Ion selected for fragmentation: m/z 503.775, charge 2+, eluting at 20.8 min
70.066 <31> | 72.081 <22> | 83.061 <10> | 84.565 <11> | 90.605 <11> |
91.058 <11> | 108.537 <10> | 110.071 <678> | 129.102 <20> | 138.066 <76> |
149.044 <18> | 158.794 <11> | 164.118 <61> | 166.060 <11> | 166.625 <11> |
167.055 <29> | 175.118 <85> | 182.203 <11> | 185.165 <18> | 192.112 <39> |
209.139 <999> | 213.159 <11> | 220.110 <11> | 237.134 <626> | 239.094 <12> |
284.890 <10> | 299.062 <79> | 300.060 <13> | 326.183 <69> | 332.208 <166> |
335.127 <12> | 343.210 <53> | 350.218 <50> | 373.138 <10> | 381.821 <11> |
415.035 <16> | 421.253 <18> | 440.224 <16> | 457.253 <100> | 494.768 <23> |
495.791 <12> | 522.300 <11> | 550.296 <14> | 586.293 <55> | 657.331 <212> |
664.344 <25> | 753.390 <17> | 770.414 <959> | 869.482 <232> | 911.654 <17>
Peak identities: y1 +R (175.118), y3 +PA (343.210), y4 +N (457.253), y5 +E (586.293), y6 +A (657.331), y7 +L (770.414), y8 +V (869.482), b2 +HV (237.134), b3 +L (350.218), b4 +A (421.253), b5 +E (550.296), b6 +N (664.344), y3-NH3 (326.183), y4-NH3 (440.224), y7-NH3 (753.390), b3-H2O (332.208), a2 (209.139), a5 (522.300), parent-H2O²⁺ (494.768), internal-VL-CO (185.165), internal-VL (213.159), imm P (70.066), imm V (72.081), imm H (110.071)
Suggested sequence: HVLAENPAR (secure)
Mods: none | Calculated mass: 1005.5356 Da | Explained intensity: 89% | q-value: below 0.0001 | Protein match: YugJ (BATR1942_13530, A0ABN3ZCA4) | Protein's organism: Bacillus atrophaeus | Measured neutral mass: 1005.535 Da

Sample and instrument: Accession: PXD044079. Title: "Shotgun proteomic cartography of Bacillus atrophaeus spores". The sample material stems from Bacillus atrophaeus ATCC 9372. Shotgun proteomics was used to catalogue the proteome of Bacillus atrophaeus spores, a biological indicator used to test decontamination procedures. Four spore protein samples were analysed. Experimental condition: strain: ATCC 9372; material: spores; extract: SDS-PAGE single band, trypsin digest. For digestion, trypsin was used. Tandem mass spectra were obtained on Q Exactive HF.